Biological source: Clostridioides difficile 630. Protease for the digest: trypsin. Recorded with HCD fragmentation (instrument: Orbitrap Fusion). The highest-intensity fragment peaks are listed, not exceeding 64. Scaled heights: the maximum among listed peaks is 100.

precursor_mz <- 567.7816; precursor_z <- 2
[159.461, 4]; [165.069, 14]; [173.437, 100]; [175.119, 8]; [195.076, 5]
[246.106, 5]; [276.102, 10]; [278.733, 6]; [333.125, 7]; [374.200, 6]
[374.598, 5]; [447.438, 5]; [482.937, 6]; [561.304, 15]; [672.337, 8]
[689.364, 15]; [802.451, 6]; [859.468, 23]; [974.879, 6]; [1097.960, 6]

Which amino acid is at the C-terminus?
That is arginine (R).

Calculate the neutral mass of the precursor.
Neutral mass = 2 × (m/z − 1.00728) = 1133.549 Da.

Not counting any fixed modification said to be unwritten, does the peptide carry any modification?
Yes, the peptide is modified: oxidation on M1.

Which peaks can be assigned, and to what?
y1 = 175.119, b2 = 276.102, b3 = 333.125, y5 = 561.304, y6-NH3 = 672.337, y6 = 689.364, y7 = 802.451, y8 = 859.468

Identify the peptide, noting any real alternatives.
1) M(ox)QGLQGSEIR, 0.99

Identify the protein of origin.
Aminotransferase (CD630_36640, Q181R8), residues 9 to 18.

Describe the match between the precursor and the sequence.
Theoretical m/z 567.7822; mass error -1.1 ppm.

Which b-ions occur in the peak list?
b2 and b3.